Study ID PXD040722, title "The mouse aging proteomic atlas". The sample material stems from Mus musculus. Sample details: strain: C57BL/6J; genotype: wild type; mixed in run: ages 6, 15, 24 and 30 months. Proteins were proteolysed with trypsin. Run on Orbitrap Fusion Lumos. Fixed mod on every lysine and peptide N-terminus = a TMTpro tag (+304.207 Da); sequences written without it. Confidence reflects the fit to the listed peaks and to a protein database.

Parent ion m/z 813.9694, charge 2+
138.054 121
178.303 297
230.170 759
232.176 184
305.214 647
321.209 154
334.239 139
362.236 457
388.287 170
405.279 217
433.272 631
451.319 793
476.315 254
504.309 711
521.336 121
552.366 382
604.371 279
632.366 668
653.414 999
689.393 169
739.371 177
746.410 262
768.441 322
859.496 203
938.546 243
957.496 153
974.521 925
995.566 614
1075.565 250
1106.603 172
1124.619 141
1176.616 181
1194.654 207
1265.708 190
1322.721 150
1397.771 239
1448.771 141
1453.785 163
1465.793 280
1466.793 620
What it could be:
  GAAQGGLDTTK, probability 0.99
PTMs: only the fixed ones
Precursor error: +0.5 ppm
Explained intensity: 73%
Backbone bonds with an ion: 10 of 10
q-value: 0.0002
From protein: Perilipin-4 (Plin4, O88492)
Species: Mus musculus
Precursor neutral mass: 1625.924 Da
Ion assignments: 305.214 intact tag; 334.239 a1+; 362.236 b1+; 405.279 a2+; 433.272 b2+; 451.319 y1+; 476.315 a3+; 504.309 b3+; 552.366 y2+; 604.371 a4+; 632.366 b4+; 653.414 y3+; 689.393 b5+; 746.410 b6+; 768.441 y4+; 859.496 b7+; 938.546 y6+; 957.496 b8-NH3+; 974.521 b8+; 995.566 y7+; 1075.565 b9+; 1106.603 y8-NH3+; 1176.616 b10+; 1194.654 y9+; 1265.708 y10+